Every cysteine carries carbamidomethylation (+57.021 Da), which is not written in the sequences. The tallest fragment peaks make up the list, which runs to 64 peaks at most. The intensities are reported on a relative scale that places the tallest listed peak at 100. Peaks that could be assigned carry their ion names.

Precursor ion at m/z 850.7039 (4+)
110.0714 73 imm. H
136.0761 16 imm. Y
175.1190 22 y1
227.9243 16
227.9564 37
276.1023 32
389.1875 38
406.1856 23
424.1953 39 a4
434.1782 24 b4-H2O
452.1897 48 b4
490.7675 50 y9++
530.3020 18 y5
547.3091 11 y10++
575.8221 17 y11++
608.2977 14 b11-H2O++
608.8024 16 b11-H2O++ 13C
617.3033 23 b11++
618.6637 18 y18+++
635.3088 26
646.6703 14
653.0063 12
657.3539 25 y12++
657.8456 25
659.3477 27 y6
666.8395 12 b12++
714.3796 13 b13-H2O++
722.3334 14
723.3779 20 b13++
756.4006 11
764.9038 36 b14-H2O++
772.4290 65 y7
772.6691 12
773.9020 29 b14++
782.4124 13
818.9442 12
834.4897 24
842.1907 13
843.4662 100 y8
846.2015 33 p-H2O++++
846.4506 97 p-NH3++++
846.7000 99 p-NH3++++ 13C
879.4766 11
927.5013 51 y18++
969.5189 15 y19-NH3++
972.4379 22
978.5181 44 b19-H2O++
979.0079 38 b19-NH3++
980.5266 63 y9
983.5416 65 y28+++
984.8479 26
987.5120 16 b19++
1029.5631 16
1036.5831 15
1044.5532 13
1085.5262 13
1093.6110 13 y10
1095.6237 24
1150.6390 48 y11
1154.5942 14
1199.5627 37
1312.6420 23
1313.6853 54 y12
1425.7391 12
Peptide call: EGQHPAQLRTDVLTPAGTTIYGLHALEQGGLR [0.90]
Modified residues: none
Monoisotopic mass: 3398.7695 Da
Error: +5.0 ppm
Intensity explained: 71%
Backbone bonds with an ion: 15 of 31
Protein: Pyrroline-5-carboxylate reductase 3 (Pycr3, G5AWF2)
Protein's organism: Heterocephalus glaber
Measured neutral mass: 3398.786 Da
Probably co-isolated: M[Oxidation]QLINLSYSPDFEK [z=2] - b2 at 276.1023 | b3 at 389.1875 | y6 at 722.3334 | y8 at 972.4379 | y10 at 1199.5627 | y11 at 1312.6420

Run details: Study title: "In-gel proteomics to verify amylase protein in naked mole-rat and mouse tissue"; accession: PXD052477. The study covers Mus musculus and Heterocephalus glaber. Peptides were generated by digestion with trypsin. Fragmentation was carried out by HCD, with Orbitrap Exploris 480 as the instrument.